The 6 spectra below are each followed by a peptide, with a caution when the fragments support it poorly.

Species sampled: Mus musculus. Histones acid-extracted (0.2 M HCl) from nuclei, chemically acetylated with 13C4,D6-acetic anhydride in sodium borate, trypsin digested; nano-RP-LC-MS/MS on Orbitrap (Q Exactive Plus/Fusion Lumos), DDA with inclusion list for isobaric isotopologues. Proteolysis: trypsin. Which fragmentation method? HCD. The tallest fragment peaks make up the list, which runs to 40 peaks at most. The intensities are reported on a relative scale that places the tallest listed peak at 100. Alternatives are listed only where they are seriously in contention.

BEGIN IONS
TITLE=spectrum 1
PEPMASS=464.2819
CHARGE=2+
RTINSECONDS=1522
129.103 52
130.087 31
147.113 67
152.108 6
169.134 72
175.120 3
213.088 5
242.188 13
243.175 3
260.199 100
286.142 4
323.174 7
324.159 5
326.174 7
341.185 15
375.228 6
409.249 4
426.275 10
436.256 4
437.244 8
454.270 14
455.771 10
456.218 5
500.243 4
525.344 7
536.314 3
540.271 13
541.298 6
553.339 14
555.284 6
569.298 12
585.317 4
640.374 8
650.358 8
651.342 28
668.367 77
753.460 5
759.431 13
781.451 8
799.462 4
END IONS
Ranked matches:
1) KVPEVDIK: 99%
Share of listed intensity explained: 72%
Bond coverage: 5 of 7
Source protein: AHNAK nucleoprotein (Ahnak, E9Q616)
Peak identities: y2 = 260.199 | b6 = 668.367 | y1 = 147.113 | y1-H2O = 129.103 | y1-NH3 = 130.087 | b6-NH3 = 651.342 | b4 = 454.270 | b5 = 553.339 | y2-H2O = 242.188 | precursor-NH3 2+ = 455.771 | a4 = 426.275 | a6 = 640.374 | b7 = 781.451 | b6-H2O = 650.358 | b4-NH3 = 437.244 | b6-NH3 2+ = 326.174 | a5 = 525.344 | y3 = 375.228 | a7 = 753.460 | y7 = 799.462 | b4-H2O = 436.256 | b5-NH3 = 536.314 | y2-NH3 = 243.175

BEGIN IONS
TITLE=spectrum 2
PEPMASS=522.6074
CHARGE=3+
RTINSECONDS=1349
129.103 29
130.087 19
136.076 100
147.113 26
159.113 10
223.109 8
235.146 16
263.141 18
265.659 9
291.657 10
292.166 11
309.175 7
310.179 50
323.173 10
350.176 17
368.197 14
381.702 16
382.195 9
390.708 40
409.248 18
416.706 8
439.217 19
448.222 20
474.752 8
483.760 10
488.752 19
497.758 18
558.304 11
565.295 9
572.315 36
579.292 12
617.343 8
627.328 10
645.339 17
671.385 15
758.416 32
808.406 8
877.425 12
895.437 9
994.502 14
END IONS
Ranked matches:
1) (+57.02)-SRKESYSVYVYK: 55%
2) SRK(+57.02)ESYSVYVYK: 15%
Peak identities for the leading candidate: imm. Y = 136.076 | y2 = 310.179 | y4 = 572.315 | y6 = 758.416 | y1-H2O = 129.103 | y1 = 147.113 | b7 2+ = 448.222 | b7-H2O 2+ = 439.217 | y1-NH3 = 130.087 | b8-H2O 2+ = 488.752 | b8 2+ = 497.758 | y3 = 409.248 | internal-VY = 263.141 | internal-YSV = 350.176 | b5 = 645.339 | internal-VY-CO = 235.146 | y5 = 671.385 | b8 = 994.502 | b7-H2O = 877.425 | b9 2+ = 579.292 | b4 = 558.304 | b5 2+ = 323.173 | b5-H2O = 627.328 | b7 = 895.437 | b6 = 808.406 | a5 = 617.343

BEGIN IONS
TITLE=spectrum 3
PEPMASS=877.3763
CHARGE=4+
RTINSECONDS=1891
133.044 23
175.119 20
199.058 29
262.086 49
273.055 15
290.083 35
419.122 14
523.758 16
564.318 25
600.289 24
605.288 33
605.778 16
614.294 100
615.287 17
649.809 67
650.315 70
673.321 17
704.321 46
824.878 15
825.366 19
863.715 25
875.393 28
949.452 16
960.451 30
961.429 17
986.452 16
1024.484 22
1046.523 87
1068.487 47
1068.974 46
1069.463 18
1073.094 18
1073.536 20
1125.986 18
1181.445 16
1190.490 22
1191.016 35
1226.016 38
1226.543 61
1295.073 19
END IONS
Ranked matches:
1) C(+57.02)EEQEELHAEDSEGLTTQWREEDEEEAAR with an M+1 precursor: 90%
Share of listed intensity explained: 33%
Bond coverage: 11 of 28
Source protein: Lymphocyte-specific protein 1 (Lsp1, P19973)
Peak identities: a2 = 262.086 | y18 2+ = 1068.487 | y6 = 704.321 | y21 2+ = 1226.016 | b2 = 290.083 | y16 2+ = 960.451 | y14 2+ = 875.393 | internal-QWRE = 600.289 | a1 = 133.044 | y20 2+ = 1190.490 | y1 = 175.119 | y19 2+ = 1125.986 | y13 2+ = 824.878 | b3 = 419.122

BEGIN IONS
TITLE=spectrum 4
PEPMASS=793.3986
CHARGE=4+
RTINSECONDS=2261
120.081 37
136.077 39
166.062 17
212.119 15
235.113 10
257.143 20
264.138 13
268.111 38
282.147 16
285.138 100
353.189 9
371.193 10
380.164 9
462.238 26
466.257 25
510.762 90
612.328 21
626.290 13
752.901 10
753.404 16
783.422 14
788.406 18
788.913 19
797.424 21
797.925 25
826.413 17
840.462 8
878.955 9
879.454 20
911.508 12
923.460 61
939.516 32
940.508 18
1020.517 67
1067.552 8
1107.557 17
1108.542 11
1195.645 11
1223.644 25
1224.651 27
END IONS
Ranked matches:
1) FHPLRGPFDGVPTTAYFSASPPSLC(+57.02)PHGR with an M+2 precursor: 90%
Share of listed intensity explained: 80%
Bond coverage: 11 of 28
Source protein: 5'-3' exonuclease PLD4 (Pld4, Q8BG07)
Peak identities: b2 = 285.138 | y9 2+ = 510.762 | y9 = 1020.517 | y8 = 923.460 | imm. Y = 136.077 | imm. F = 120.081 | b11 M+1 = 1224.651 | y8 2+ = 462.238 | b15 2+ M+1 = 797.925 | y4 = 466.257 | b11 = 1223.644 | b15 2+ = 797.424 | b11 2+ = 612.328 | b16 2+ M+1 = 879.454 | a2 = 257.143 | b15-NH3 2+ = 788.913 | precursor-H2O 4+ = 788.406 | y7 = 826.413 | y10 = 1107.557 | b14-H2O 2+ M+1 = 753.404 | internal-SPP = 282.147 | internal-SPP-H2O = 264.138 | y5 = 626.290 | a11 = 1195.645 | b14-H2O 2+ = 752.901 | internal-ASPP = 353.189 | b16 2+ = 878.955 | b9 = 1067.552

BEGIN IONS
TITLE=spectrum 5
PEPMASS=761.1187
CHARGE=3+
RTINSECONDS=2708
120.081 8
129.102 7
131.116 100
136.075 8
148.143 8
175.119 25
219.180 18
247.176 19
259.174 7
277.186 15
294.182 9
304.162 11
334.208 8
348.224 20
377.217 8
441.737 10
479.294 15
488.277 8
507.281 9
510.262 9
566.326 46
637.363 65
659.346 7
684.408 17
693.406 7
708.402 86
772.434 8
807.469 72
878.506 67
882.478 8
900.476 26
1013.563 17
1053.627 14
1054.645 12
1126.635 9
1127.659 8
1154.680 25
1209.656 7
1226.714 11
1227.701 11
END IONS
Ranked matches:
1) LTKNLQNIKTILSQVNPDLK with an M+1 precursor: 60%
Peak identities: y8 = 900.476 | b10 = 1154.680 | y9 = 1013.563 | b9 = 1053.627 | y11 = 1227.701 | y8-H2O 2+ = 441.737 | y10 = 1126.635 | y9 2+ = 507.281 | y8-H2O = 882.478 | y1-H2O = 129.102 | y11-H2O = 1209.656

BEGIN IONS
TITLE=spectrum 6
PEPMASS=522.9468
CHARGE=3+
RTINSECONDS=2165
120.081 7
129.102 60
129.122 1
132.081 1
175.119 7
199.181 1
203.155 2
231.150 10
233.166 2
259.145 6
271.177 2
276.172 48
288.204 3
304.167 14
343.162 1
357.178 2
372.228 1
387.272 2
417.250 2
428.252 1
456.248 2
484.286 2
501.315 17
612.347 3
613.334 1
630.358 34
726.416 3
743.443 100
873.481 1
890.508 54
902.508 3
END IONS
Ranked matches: no confident match